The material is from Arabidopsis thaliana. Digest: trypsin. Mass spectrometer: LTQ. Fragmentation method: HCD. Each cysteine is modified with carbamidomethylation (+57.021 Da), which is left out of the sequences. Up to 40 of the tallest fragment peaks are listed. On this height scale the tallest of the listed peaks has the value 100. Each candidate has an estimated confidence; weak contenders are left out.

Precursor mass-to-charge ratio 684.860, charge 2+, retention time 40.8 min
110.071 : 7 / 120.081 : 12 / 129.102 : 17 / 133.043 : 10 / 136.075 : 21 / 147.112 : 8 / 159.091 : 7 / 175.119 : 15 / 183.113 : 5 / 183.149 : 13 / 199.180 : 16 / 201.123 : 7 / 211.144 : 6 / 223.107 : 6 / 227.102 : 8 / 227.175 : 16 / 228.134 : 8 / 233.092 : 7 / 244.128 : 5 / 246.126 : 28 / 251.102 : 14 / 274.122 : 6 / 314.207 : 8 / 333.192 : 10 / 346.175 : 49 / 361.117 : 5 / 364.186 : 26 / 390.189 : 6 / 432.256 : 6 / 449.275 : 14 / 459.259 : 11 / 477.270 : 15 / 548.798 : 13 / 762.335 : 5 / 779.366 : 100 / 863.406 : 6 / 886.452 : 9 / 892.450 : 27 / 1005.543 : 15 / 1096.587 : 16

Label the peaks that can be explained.
imm. Y (136.075) | y1 (175.119) | internal SI-H2O (183.113) | internal IP-CO (183.149) | internal II-CO (199.180) | internal SI (201.123) | internal IP (211.144) | a2 (223.107) | internal II (227.175) | b2-H2O (233.092) | b2 (251.102) | internal SII (314.207) | b3-H2O (346.175) | b3 (364.186) | y6²⁺ (390.189) | a4 (449.275) | b4-H2O (459.259) | b4 (477.270) | y6-NH3 (762.335) | y6 (779.366) | y7 (892.450) | y8 (1005.543)

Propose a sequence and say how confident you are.
YSIIIPTYNER 0.99

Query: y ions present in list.
y1, y6, y7 and y8.

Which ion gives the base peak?
m/z 779.366 is due to y6, that is, the last 6 residues (PTYNER), charge 1+.

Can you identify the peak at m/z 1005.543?
The identity of the m/z 1005.543 peak is y8: the last 8 residues (IIPTYNER), charge 1+.